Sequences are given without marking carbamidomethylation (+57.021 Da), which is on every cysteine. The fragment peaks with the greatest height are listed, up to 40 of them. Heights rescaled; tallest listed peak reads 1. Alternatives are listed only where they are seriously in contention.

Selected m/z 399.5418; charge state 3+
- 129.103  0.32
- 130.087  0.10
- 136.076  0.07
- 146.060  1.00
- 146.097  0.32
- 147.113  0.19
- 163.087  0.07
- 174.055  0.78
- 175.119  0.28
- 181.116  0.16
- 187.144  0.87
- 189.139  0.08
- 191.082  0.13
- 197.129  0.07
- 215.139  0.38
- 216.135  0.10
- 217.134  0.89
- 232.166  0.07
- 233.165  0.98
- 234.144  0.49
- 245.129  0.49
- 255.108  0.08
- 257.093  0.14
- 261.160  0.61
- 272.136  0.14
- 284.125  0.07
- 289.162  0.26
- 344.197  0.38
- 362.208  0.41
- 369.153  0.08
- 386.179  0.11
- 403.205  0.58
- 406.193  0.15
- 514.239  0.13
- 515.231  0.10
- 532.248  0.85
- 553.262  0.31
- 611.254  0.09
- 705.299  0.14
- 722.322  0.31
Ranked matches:
1. FITLW(+3.99)ENNR (high)
Monoisotopic mass: 1195.5986 Da
Error: +4.2 ppm
Bond coverage: 7 of 8
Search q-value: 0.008
Residues whose order the peaks leave open: F1-I2
Annotated peaks:
  175.119 y1
  289.162 y2
  403.205 y3
  532.248 y4
  722.322 y5
  261.160 b2
  362.208 b3
  272.136 y2-17
  386.179 y3-17
  514.239 y4-18
  705.299 y5-17
  344.197 b3-18
  233.165 a2
  187.144 internal IT-28
  197.129 internal IT-18
  215.139 internal IT

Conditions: Organism: Bombyx mori. Recorded for this sample: material: whole animal; time: egg, freshly laid (white); stage: egg. Enzyme: trypsin. The measurements used Orbitrap Exploris 480 as the mass spectrometer and HCD for fragmentation.